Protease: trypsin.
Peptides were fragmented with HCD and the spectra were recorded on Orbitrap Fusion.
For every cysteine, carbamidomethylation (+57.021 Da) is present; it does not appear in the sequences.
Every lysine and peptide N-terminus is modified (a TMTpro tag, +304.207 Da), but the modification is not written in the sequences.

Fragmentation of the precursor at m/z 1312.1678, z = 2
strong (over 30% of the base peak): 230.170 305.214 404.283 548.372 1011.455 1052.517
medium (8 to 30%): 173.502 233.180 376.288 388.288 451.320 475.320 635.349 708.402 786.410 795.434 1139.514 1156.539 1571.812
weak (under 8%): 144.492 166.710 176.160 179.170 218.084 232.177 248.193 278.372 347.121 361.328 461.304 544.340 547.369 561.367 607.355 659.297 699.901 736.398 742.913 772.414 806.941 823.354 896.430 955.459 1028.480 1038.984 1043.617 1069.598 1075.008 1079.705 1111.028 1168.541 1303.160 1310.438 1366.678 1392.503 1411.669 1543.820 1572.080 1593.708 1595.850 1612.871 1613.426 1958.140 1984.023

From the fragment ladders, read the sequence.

The precursor m/z of 1312.1678 at charge 2+ translates to a neutral mass of 2622.321 Da.

Start at 19.018 (water plus a proton) and follow the y series from the C-terminus:
y1 451.320: +432.302 = K(+304.21)
y2 548.372: +97.052 = P
y3 708.402: +160.030 = C(+57.02)
y4 795.434: +87.032 = S
y5 955.459: +160.025 = C(+57.02)
y6 1052.517: +97.058 = P
y8 1612.871: +560.354 = a mass that would fit K(+304.21) + Q
Delta mass, final y ion to intact peptide (MH+): 1010.46 = residues left unassigned

Here is the b series, read from the N-terminus and starting from a proton (1.007):
b1 404.283: +403.276 = V with the terminal +304.21
b2 475.320: +71.037 = A
b3 635.349: +160.029 = C(+57.02)
b4 736.398: +101.049 = T
b5 896.430: +160.032 = C(+57.02)
b6 1011.455: +115.025 = D
b7 1139.514: +128.059 = Q
b8 1571.812: +432.298 = K(+304.21)

Peptide: VACTCDQKPCSCPK | calculated mass: 2622.321 Da.

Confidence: 99%
Peak labels: 305.214 tag ion | 376.288 a1 | 404.283 b1 | 451.320 y1 | 475.320 b2 | 548.372 y2 | 561.367 QK internal | 607.355 a3 | 635.349 b3 | 708.402 y3 | 736.398 b4 | 742.913 y7^2+ | 786.410 b8^2+ | 795.434 y4 | 806.941 y8^2+ | 896.430 b5 | 955.459 y5 | 1011.455 b6 | 1052.517 y6 | 1075.008 y12^2+ | 1139.514 b7 | 1303.160 p-H2O^2+ | 1543.820 a8 | 1571.812 b8 | 1595.850 y8-NH3 | 1612.871 y8